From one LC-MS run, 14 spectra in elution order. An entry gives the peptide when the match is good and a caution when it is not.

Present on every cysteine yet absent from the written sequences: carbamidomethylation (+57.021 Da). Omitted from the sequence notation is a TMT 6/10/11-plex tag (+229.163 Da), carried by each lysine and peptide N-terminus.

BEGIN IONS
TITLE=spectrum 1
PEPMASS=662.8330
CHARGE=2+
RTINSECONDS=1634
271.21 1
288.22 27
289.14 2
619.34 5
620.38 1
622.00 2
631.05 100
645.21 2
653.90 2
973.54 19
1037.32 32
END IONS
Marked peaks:
- 288.22: y2
- 1037.32: b8
- 271.21: y2-NH3
- 653.90: parent-H2O++
Likeliest peptide: TM[+15.9949]VCAGGDIR
Chance of being right: 0.60
Neutral mass: 1323.651 Da

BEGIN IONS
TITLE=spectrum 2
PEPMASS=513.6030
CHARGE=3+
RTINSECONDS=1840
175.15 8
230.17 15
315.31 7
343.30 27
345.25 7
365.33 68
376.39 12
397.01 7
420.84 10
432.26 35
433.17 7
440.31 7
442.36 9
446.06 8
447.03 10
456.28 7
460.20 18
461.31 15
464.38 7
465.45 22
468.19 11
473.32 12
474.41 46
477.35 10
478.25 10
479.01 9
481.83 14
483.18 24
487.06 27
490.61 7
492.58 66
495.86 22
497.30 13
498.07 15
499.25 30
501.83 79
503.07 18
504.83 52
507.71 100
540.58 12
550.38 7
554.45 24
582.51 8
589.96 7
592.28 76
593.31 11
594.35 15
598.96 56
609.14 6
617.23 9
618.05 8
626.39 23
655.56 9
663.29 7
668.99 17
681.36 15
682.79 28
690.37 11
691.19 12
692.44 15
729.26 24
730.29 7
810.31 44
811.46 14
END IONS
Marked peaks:
- 175.15: y1
- 345.25: y3
- 432.26: y4
- 592.28: y5
- 729.26: y6
- 365.33: y6++
- 473.32: y8++
- 501.83: y9++
- 550.38: y10++
- 598.96: y11++
- 343.30: b1
- 440.31: b2
- 594.35: b4
- 681.36: b5
- 810.31: b6
- 474.41: b7++
- 554.45: b8++
- 626.39: b10++
- 682.79: b11++
- 464.38: y8-H2O++
- 663.29: b5-H2O
- 617.23: b10-H2O++
- 315.31: a1
- 507.71: parent-H2O+++
- 433.17: y4 isotope
- 593.31: y5 isotope
- 730.29: y6 isotope
- 811.46: b6 isotope
Likeliest peptide: LPPGSEHCSGIR
Chance of being right: 0.99
Modified residues: only the fixed ones
Elemental formula: C62[13C]4H108N19[15N]O20S
Share of listed intensity explained: 58%
Protein match: Nuclear pore membrane glycoprotein 210 (NUP210, Q8TEM1)
Protein's organism: Homo sapiens
Neutral mass: 1537.787 Da
Stretches of unproven order: none

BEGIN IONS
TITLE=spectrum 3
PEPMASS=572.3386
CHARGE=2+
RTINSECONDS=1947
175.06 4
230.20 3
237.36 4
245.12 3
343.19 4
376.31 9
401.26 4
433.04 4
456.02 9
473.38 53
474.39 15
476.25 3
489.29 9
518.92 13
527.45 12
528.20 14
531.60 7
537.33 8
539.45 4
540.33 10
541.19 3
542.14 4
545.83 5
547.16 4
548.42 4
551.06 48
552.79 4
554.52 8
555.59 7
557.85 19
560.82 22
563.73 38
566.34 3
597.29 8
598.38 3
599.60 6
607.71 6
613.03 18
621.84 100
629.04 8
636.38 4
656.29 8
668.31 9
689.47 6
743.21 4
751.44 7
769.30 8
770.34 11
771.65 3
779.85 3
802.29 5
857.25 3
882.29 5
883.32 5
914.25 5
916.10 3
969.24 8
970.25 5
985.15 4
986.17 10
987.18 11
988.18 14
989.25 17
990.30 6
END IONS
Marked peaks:
- 175.06: y1
- 476.25: y4
- 401.26: b3
- 597.29: b5
- 668.31: b6
- 769.30: b7
- 245.12: y2-NH3
- 751.44: b7-H2O
- 563.73: parent-H2O++
- 598.38: b5 isotope
Likeliest peptide: GGGPVATLSR
Chance of being right: 0.90
Modified residues: only the fixed ones
Elemental formula: C46[13C]4H87N14[15N]O15
Share of listed intensity explained: 13%
Protein match: Splicing regulator ARVCF (ARVCF, O00192)
Protein's organism: Homo sapiens
Neutral mass: 1142.663 Da
Stretches of unproven order: G1-G3, P4-V5, L8-S9

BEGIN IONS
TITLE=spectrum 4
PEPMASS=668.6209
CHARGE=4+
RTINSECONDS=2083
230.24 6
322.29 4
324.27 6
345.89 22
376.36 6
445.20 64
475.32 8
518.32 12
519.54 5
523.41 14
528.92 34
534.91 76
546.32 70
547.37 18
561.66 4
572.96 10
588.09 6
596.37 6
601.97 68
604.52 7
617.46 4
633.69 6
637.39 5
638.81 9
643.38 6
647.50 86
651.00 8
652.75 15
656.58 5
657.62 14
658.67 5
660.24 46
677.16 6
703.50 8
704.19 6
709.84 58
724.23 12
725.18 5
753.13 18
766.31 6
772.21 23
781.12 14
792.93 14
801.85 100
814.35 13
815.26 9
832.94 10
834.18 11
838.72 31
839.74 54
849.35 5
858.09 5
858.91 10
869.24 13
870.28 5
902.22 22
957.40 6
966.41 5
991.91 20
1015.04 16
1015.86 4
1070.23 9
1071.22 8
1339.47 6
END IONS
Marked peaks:
- 376.36: y1
- 345.89: y4++
- 617.46: y7++
- 753.13: y10++
- 801.85: y11++
- 534.91: y11+++
- 858.91: y12++
- 572.96: y12+++
- 902.22: y13++
- 601.97: y13+++
- 966.41: y14++
- 1015.04: y15++
- 677.16: y15+++
- 709.84: y16+++
- 781.12: y19+++
- 475.32: b3
- 546.32: b4
- 643.38: b5
- 869.24: b7
- 1339.47: b12
- 991.91: b16++
- 518.32: a4
- 792.93: y11-NH3++ or y11-H2O++
- 547.37: b4 isotope
- 870.28: b7 isotope
Likeliest peptide: TSGAPPESNPGDVKGEGTRK
Chance of being right: 0.99
Modified residues: only the fixed ones
Elemental formula: C105[13C]12H194N29[15N]3O38
Share of listed intensity explained: 51%
Protein match: Neurofascin (NFASC, O94856)
Protein's organism: Homo sapiens
Neutral mass: 2670.454 Da
Stretches of unproven order: S2-G3, G11-D12, K14-E16, G17-R19

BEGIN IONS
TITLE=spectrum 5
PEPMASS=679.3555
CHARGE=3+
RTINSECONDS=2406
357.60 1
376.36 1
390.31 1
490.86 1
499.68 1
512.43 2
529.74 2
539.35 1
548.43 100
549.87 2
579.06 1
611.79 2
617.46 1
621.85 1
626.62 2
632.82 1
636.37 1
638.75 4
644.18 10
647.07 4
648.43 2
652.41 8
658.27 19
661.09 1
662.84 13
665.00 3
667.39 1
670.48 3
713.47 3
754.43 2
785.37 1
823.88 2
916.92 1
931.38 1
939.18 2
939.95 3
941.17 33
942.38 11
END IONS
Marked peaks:
- 713.47: y6
- 941.17: y8
- 548.43: b5++
- 662.84: b7++
- 823.88: b10++
Likeliest peptide: TEKYDPMPPESQR
Chance of being right: 0.90
Modified residues: only the fixed ones
Elemental formula: C83[13C]8H144N20[15N]2O28S
Share of listed intensity explained: 61%
Protein match: 1-phosphatidylinositol 4,5-bisphosphate phosphodiesterase gamma-2 (PLCG2, P16885)
Protein's organism: Homo sapiens
Neutral mass: 2035.045 Da
Stretches of unproven order: T1-D5, P6-M7, P8-E10, S11-R13

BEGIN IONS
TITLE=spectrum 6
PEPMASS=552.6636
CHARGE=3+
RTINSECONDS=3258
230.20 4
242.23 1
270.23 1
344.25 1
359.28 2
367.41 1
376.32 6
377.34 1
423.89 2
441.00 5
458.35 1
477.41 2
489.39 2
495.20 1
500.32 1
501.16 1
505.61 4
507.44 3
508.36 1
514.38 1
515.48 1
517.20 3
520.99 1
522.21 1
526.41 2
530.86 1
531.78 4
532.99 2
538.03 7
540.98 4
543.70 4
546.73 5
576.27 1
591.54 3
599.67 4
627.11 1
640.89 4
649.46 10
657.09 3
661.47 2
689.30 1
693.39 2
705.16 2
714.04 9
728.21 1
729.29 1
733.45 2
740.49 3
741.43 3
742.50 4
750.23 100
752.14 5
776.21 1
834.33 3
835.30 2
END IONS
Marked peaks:
- 376.32: y1
- 441.00: y3++
- 505.61: y4++
- 540.98: y5++
- 591.54: y6++
- 657.09: y7++
- 640.89: b7++
- 359.28: y1-NH3
- 377.34: y1 isotope
Likeliest peptide: NMTAEFKK
Chance of being right: 0.90
Modified residues: only the fixed ones
Elemental formula: C66[13C]12H129N14[15N]3O19S
Share of listed intensity explained: 13%
Protein match: Ribosomal RNA processing protein 1 homolog B (RRP1B, Q14684)
Protein's organism: Homo sapiens
Neutral mass: 1654.969 Da
Stretches of unproven order: F6-K7

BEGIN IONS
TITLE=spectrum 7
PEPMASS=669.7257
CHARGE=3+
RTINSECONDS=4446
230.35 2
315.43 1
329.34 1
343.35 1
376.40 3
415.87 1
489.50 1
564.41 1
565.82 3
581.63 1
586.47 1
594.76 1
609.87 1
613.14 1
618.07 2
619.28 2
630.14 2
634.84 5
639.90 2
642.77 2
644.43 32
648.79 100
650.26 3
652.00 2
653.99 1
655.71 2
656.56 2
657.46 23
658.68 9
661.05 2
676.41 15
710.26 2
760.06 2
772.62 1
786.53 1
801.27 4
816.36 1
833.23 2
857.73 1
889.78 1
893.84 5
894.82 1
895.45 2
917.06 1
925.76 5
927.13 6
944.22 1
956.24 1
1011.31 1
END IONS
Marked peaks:
- 376.40: y1
- 657.46: y4
- 565.82: y6++
- 833.23: y10++
Likeliest peptide: IM[+15.9949]VCEKDPALK
Chance of being right: 0.90
Modified residues: oxidation on M2
Elemental formula: C80[13C]12H158N17[15N]3O24S2
Share of listed intensity explained: 11%
Protein match: Ciliary neurotrophic factor receptor subunit alpha (CNTFR, P26992)
Protein's organism: Homo sapiens
Neutral mass: 2006.155 Da
Stretches of unproven order: M2-E5, K6-D7, P8-L10

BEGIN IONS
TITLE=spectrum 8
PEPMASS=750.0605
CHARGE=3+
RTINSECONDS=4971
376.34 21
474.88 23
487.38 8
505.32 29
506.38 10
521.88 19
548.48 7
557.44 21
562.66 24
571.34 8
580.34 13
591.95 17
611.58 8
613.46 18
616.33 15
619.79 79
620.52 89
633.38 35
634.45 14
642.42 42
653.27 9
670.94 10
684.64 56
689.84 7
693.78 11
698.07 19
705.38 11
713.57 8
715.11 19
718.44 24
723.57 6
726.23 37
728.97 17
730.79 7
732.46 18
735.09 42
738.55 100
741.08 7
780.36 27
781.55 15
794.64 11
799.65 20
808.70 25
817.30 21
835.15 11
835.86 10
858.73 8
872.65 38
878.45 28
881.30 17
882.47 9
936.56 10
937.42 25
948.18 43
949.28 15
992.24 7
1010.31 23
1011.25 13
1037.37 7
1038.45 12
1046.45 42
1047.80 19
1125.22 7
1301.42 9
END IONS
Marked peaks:
- 376.34: y1
- 505.32: y2
- 633.38: y3
- 780.36: y4
- 881.30: y5
- 1010.31: y6
- 562.66: b7++
- 619.79: b8++
- 684.64: b9++
- 735.09: b10++
- 808.70: b11++
- 872.65: b12++
- 937.42: b13++
- 487.38: y2-H2O
- 616.33: y3-NH3
- 506.38: y2 isotope
- 634.45: y3 isotope
- 781.55: y4 isotope
- 1011.25: y6 isotope
Likeliest peptide: VRYEAFQDETFQEK
Chance of being right: 0.99
Modified residues: only the fixed ones
Elemental formula: C96[13C]8H156N22[15N]2O31
Share of listed intensity explained: 37%
Protein match: Hephaestin (HEPH, Q9BQS7)
Protein's organism: Homo sapiens
Neutral mass: 2247.160 Da
Stretches of unproven order: V1-Q7

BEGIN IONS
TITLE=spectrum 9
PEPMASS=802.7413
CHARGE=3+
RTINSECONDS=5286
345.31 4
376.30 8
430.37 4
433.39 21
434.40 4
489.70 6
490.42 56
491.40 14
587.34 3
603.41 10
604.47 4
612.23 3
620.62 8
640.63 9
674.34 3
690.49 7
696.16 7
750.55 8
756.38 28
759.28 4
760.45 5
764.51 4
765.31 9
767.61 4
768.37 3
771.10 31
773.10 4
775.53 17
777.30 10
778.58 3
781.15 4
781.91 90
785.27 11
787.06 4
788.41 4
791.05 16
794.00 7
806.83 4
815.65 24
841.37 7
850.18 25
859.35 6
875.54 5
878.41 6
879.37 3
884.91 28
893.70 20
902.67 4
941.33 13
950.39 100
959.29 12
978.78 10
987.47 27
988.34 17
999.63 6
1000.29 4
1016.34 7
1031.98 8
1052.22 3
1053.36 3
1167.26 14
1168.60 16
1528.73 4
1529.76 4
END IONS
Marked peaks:
- 376.30: y1
- 433.39: y2
- 490.42: y3
- 603.41: y4
- 690.49: y5
- 777.30: y6
- 620.62: y10++
- 1528.73: b11
- 765.31: b11++
- 815.65: b12++
- 902.67: b14++
- 959.29: b15++
- 987.47: b16++
- 760.45: y6-NH3
- 674.34: b10-H2O++
- 850.18: b13-H2O++
- 893.70: b14-H2O++
- 978.78: b16-H2O++
- 434.40: y2 isotope
- 491.40: y3 isotope
- 604.47: y4 isotope
- 1529.76: b11 isotope
Likeliest peptide: YLQDDTSDPTYTSSLGGK
Chance of being right: 0.99
Modified residues: only the fixed ones
Elemental formula: C99[13C]8H166N22[15N]2O38
Share of listed intensity explained: 36%
Protein match: Ephrin type-B receptor 1 (EPHB1, P54762)
Protein's organism: Homo sapiens
Neutral mass: 2405.202 Da
Stretches of unproven order: Y1-D8, P9-Y11

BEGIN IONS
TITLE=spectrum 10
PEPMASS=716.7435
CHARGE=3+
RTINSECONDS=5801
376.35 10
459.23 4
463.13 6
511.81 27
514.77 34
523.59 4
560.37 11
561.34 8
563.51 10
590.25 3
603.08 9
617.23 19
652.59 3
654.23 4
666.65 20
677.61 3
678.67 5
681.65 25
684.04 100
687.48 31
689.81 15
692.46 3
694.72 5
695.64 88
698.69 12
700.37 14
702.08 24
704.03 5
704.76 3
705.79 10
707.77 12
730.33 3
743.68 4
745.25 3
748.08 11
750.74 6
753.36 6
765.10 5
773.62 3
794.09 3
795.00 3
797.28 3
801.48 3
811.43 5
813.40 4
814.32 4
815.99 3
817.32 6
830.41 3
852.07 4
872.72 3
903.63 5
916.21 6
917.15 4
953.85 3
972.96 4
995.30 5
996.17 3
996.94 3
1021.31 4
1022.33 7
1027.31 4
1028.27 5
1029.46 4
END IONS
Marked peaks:
- 376.35: y1
- 654.23: y3
- 817.32: y4
- 563.51: y7++
- 811.43: b5
- 511.81: b7++
- 560.37: b8++
- 617.23: b9++
- 666.65: b10++
- 748.08: b11++
- 813.40: b12++
Likeliest peptide: RTPVQPNPIVYMM[+15.9949]K
Chance of being right: 0.85
Lower-ranked matches: RTPVQPNPIVYM[+15.9949]MK (0.10)
Modified residues: oxidation on M13
Elemental formula: C91[13C]8H164N22[15N]2O24S2
Share of listed intensity explained: 19%
Protein match: NADH dehydrogenase [ubiquinone] 1 beta subcomplex subunit 10 (NDUFB10, O96000)
Protein's organism: Homo sapiens
Neutral mass: 2147.209 Da
Stretches of unproven order: R1-Q5, P6-N7

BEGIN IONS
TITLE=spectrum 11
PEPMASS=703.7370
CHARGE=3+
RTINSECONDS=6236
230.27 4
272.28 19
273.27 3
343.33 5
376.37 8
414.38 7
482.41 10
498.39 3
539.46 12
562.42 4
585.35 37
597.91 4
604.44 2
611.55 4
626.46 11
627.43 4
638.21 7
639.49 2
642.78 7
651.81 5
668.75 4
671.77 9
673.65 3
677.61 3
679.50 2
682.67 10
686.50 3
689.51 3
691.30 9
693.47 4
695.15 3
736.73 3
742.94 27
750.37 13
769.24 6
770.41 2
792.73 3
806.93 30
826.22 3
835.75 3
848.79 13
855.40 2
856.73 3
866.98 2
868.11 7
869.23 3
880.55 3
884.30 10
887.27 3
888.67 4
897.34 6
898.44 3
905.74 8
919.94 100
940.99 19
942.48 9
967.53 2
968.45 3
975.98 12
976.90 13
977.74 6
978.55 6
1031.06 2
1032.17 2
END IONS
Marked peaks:
- 272.28: y2
- 498.39: y4
- 611.55: y5
- 585.35: y8++
- 848.79: y13++
- 884.30: y14++
- 343.33: b1
- 414.38: b2
- 626.46: b4
- 693.47: b9++
- 750.37: b10++
- 806.93: b11++
- 919.94: b13++
- 679.50: b5-H2O
- 627.43: b4 isotope
Likeliest peptide: LAPDAEDSKLLPEPR
Chance of being right: 0.99
Modified residues: only the fixed ones
Elemental formula: C88[13C]8H159N21[15N]2O29
Share of listed intensity explained: 48%
Protein match: Laminin subunit alpha-1 (LAMA1, P25391)
Protein's organism: Homo sapiens
Neutral mass: 2108.189 Da
Stretches of unproven order: P3-D4, A5-D7, S8-K9, P12-E13, P14-R15

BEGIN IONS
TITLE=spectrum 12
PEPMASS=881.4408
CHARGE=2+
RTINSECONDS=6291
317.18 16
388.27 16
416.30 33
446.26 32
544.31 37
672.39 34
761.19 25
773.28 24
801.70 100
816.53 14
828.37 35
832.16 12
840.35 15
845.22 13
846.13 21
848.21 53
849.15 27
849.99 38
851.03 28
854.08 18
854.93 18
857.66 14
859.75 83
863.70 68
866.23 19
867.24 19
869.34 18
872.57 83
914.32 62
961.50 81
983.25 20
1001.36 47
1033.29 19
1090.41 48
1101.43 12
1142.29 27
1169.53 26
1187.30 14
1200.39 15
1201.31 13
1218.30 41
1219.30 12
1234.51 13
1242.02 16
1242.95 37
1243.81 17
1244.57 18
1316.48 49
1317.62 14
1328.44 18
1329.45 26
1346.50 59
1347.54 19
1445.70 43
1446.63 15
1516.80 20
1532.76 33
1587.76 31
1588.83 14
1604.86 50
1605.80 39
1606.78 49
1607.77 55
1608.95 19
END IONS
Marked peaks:
- 317.18: y3
- 446.26: y4
- 761.19: y6
- 848.21: y7
- 961.50: y8
- 1090.41: y9
- 1218.30: y10
- 1346.50: y11
- 416.30: b1
- 544.31: b2
- 672.39: b3
- 914.32: b5
- 1001.36: b6
- 1316.48: b8
- 1445.70: b9
- 1516.80: b10
- 1587.76: b11
- 1169.53: b7-H2O
- 388.27: a1
- 773.28: a4
- 872.57: parent-H2O++
- 849.15: y7 isotope
- 1219.30: y10 isotope
- 1317.62: b8 isotope
- 1347.54: y11 isotope
- 1446.63: b9 isotope
- 1588.83: b11 isotope
Likeliest peptide: WQQELSWEEAAR
Chance of being right: 0.99
Modified residues: only the fixed ones
Elemental formula: C76[13C]4H117N20[15N]O24
Share of listed intensity explained: 48%
Protein match: Selenoprotein N (SELENON, Q9NZV5)
Protein's organism: Homo sapiens
Neutral mass: 1760.867 Da
Stretches of unproven order: W7-E8

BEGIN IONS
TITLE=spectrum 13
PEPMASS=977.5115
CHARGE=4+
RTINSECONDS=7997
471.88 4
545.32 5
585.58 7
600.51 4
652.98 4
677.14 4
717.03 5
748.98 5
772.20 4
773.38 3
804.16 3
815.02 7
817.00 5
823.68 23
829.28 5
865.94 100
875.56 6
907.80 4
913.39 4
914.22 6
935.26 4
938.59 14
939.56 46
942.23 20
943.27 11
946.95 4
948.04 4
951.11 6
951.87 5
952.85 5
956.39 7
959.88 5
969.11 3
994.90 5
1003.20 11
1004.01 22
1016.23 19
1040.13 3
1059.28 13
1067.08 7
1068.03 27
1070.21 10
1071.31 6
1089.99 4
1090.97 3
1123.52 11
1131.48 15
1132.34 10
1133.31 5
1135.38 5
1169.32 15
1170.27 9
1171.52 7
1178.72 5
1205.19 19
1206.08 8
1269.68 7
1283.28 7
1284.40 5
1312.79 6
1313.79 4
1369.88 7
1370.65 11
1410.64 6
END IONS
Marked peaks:
- 865.94: y12++
- 1003.20: y14++
- 1068.03: y15++
- 1131.48: y16++
- 1205.19: y17++
- 772.20: b6
- 829.28: b7
- 942.23: b8
- 1070.21: b9
- 1169.32: b10
- 1370.65: b12
- 1016.23: b17++
- 943.27: b8 isotope
- 1071.31: b9 isotope
- 1170.27: b10 isotope
Likeliest peptide: QGGQGDGIQVNSQFQQEFPSLQAAGDQEKK
Chance of being right: 0.99
Modified residues: only the fixed ones
Elemental formula: C160[13C]12H271N44[15N]3O56
Share of listed intensity explained: 44%
Protein match: Protein PRRC2C (PRRC2C, Q9Y520)
Protein's organism: Homo sapiens
Neutral mass: 3906.017 Da
Stretches of unproven order: Q1-D6, N11-S12, P19-K30

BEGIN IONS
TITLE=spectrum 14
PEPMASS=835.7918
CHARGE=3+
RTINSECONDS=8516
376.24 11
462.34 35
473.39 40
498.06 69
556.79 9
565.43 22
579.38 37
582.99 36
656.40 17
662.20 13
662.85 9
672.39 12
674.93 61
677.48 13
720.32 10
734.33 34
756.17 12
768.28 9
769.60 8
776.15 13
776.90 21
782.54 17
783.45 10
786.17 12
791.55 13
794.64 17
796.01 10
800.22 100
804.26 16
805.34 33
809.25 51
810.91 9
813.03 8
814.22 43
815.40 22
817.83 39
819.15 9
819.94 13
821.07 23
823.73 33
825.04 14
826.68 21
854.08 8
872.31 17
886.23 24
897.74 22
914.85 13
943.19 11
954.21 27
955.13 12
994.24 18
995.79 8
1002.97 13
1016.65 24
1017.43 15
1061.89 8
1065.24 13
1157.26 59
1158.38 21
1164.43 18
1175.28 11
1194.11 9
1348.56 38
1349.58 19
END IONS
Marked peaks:
- 376.24: y1
- 473.39: y2
- 677.48: y4
- 734.33: y5
- 954.21: y7
- 1164.43: y9
- 582.99: y9++
- 1348.56: y11
- 674.93: y11++
- 756.17: y12++
- 672.39: b4
- 809.25: b5
- 462.34: b6++
- 994.24: b7
- 498.06: b7++
- 1157.26: b8
- 579.38: b8++
- 776.15: b12++
- 805.34: b13++
- 886.23: b14++
- 914.85: b15++
- 943.19: b16++
- 662.20: b10-H2O++
- 796.01: b13-H2O++
- 955.13: y7 isotope
- 1158.38: b8 isotope
- 1349.58: y11 isotope
Likeliest peptide: EIISHNAYPSPLGYGGFPK
Chance of being right: 0.99
Modified residues: only the fixed ones
Elemental formula: C112[13C]8H179N25[15N]2O31
Share of listed intensity explained: 52%
Protein match: Methionine aminopeptidase 1D, mitochondrial (METAP1D, Q6UB28)
Protein's organism: Homo sapiens
Neutral mass: 2504.354 Da
Stretches of unproven order: E1-S4, P9-S10, P11-L12

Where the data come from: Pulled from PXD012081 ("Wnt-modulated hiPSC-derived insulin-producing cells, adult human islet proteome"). The sample material stems from Homo sapiens. Conditions of this sample: run type: fraction series; material: hiPSC-derived pancreatic endocrine cells and adult pancreatic islets (mixed in TMT pool); extract: basic pH reversed-phase peptide fraction. Proteolytic enzyme: trypsin. Acquisition details: instrument Orbitrap Fusion, fragmentation CID. Fragment masses are of low resolution, good to about 0.5 m/z.